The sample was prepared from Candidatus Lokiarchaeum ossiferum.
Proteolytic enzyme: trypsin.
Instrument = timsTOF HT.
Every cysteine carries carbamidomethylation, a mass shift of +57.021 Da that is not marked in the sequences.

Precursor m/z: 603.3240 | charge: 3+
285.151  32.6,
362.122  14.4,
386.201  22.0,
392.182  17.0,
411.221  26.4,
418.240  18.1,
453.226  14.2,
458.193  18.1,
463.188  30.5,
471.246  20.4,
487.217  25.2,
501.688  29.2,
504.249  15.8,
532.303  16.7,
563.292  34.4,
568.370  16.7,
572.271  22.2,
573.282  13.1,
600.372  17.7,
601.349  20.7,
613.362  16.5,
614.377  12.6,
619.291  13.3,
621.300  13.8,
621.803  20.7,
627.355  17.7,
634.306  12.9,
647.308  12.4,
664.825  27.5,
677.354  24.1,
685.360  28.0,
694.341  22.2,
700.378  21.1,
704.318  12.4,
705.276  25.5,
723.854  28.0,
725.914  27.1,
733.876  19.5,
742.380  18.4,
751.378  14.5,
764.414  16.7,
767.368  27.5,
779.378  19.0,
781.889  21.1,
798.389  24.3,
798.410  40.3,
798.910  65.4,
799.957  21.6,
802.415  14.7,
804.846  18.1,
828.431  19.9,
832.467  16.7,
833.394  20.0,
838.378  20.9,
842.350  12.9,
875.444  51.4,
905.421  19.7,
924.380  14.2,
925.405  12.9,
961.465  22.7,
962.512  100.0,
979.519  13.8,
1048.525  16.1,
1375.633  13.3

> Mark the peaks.
y5 (627.355) | y6 +H (764.414) | y8 +PT (962.512) | y9++ +Y (563.292) | y11++ +ID (677.354) | y13++ +LE (798.410) | b5 (568.370) | y13++ M+1 (798.910)

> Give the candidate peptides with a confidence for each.
VILEIDYPTHFYIGK
Conf.: almost certain

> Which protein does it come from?
Lsm C-terminal domain-containing protein (NEF87_002180, A0ABY6HQV7), residues 23 to 37.